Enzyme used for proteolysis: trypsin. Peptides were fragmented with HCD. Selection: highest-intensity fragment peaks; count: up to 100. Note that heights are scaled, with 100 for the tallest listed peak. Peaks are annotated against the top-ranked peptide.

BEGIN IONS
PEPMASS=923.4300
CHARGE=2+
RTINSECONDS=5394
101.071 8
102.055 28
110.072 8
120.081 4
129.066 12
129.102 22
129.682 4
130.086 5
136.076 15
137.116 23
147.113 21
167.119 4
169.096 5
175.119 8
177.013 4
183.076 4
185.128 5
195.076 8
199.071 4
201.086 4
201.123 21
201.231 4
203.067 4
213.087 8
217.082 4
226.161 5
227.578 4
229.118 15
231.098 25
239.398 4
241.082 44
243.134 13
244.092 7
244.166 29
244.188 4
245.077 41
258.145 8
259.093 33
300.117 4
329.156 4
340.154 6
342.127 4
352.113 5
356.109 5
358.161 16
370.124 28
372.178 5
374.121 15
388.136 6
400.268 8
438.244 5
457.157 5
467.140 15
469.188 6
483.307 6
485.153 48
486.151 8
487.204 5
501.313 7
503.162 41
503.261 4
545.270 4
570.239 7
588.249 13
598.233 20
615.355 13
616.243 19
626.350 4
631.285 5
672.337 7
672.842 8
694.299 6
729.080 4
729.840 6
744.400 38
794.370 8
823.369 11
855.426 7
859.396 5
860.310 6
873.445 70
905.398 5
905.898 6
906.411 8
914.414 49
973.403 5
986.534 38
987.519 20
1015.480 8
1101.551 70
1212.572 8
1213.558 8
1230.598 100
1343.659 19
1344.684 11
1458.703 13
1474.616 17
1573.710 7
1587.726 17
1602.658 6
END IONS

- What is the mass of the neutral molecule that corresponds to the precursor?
  By the relation M = (m/z − 1.00728) × 2, M is 1844.845 Da.

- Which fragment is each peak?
  y1 at 147.11, y2 at 244.17, y3 at 400.27, y4 at 501.31, y5 at 615.36, y6 at 744.40, y7 at 873.45, y8 at 986.53, y9 at 1101.55, y10 at 1230.60, y11 at 1343.66, y11(2+) at 672.34, y12 at 1458.70, y13 at 1587.73, y13(2+) at 794.37, b2 at 259.09, b3 at 388.14, b4 at 503.16, b5 at 616.24, b7 at 860.31, b8 at 973.40, b13 at 1602.66, y1-H2O at 129.10, y1-NH3 at 130.09, y4-H2O at 483.31, y7-H2O at 855.43, y10-H2O at 1212.57, y10-NH3 at 1213.56, b2-H2O at 241.08, b3-H2O at 370.12, b4-H2O at 485.15, b5-H2O at 598.23, a1 at 102.06, a2 at 231.10, a5 at 588.25, parent-H2O(2+) at 914.41, int DI-CO at 201.12, int ED-CO at 217.08, int DI at 229.12, int IE at 243.13, int EN at 244.09, int ED at 245.08, int EED-H2O at 356.11, int EDI at 358.16, int IEE at 372.18, int EED at 374.12, int EEDI at 487.20, y11(2+)+i at 672.84

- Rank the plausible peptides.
  1) EEEDIEDIEENTRPK (prob. 90%)

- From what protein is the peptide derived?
  WASH complex subunit 2A (WASHC2A, Q641Q2), residues 268 to 282 (other genes whose proteins hold it: 1).

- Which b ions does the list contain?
  b2, b3, b4, b5, b7, b8 and b13.

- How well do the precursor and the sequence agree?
  Compared with the calculated m/z (923.4211), the error amounts to +9.7 ppm.